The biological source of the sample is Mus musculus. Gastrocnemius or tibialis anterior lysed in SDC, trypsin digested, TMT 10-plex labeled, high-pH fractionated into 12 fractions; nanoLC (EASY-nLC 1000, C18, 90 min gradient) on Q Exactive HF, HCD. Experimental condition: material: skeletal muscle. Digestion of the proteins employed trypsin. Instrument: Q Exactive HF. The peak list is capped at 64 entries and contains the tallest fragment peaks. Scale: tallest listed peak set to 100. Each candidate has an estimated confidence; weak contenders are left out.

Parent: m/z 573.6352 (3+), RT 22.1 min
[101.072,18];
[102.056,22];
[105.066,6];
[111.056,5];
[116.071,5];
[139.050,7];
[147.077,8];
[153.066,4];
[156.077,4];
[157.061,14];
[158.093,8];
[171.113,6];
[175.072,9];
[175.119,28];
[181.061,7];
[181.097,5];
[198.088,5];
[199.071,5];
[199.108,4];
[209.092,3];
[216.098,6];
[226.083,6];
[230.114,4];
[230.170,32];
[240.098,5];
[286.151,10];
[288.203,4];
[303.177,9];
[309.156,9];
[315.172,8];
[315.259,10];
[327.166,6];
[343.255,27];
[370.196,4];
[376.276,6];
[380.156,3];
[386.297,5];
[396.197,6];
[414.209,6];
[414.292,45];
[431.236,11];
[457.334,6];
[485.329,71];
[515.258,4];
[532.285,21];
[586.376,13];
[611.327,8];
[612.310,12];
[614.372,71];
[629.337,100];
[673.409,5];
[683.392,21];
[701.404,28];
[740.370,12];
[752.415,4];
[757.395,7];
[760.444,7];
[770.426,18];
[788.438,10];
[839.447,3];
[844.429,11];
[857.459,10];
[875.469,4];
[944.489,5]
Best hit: [TMT6plex]-LAAESSSSQPTQQR 99%
Chemical formula: C67[13C]4H120N21[15N]O27
Precursor mass error: +2.3 ppm
Share of listed intensity explained: 90%
Bonds covered: 13 of 13
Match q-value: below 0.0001
Source protein: Dystrobrevin alpha (Dtna, Q9D2N4)
Protein positions: 441-454
Taxon: Mus musculus
Neutral mass: 1717.884 Da
Residues the ladder does not order: none
Fragment ions: y1 175.119; y2 303.177; y3 431.236; y4 532.285; y5 629.337; y5++ 315.172; y6 757.395; y7 844.429; b1 343.255; b2 414.292; b3 485.329; b4 614.372; b5 701.404; b6 788.438; b7 875.469; y1-NH3 158.093; y2-NH3 286.151; y3-NH3 414.209; y4-NH3 515.258; y5-H2O 611.327; y5-NH3 612.310; y6-NH3 740.370; y6-H2O++ 370.196; b5-H2O 683.392; b6-H2O 770.426; b7-H2O 857.459; b8-H2O 944.489; a1 315.259; a2 386.297; a3 457.334; a4 586.376; a5 673.409; a6 760.444; internal-SS-CO 147.077; internal-SS-H2O 157.061; internal-PT-CO 171.113; internal-SS 175.072; internal-PT-H2O 181.097; internal-SQ-H2O 198.088; internal-PT 199.108; internal-SQ 216.098; internal-TQ 230.114; internal-QPT-H2O 309.156; internal-QPT 327.166; imm(Q) 101.072; imm(E) 102.056; whole tag 230.170